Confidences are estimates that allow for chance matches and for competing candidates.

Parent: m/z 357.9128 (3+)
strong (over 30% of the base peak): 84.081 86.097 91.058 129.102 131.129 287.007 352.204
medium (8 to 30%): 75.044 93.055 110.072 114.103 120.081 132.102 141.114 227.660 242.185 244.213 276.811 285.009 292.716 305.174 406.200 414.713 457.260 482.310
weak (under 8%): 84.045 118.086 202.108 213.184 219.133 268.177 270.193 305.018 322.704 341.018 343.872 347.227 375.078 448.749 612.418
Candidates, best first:
1. KRTLLIKTV (highly likely, 90%)
Molecular formula: C49H94N14O12; Theoretical neutral mass: 1070.7176 Da; Intensity explained: 24%; Cleavages seen: 4 of 8; Precursor neutral mass: 1070.717 Da
Explained peaks: 84.081 (Imm-K-NH3); 86.097 (Imm-L/I); 118.086 (y1); 219.133 (y2); 268.177 (b2-NH3); 347.227 (y3); 482.310 (b4-NH3); 612.418 (b5)

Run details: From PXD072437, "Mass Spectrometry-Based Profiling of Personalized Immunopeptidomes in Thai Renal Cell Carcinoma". Species sampled: Homo sapiens. Recorded for this sample: material: kidney tumour tissue; clinical group: renal cell carcinoma; extract: HLA class I immunopeptides (W6/32 immunoprecipitation); fraction: 2. Undigested sample; no protease applied. Measurements were performed with Q Exactive HF as the instrument.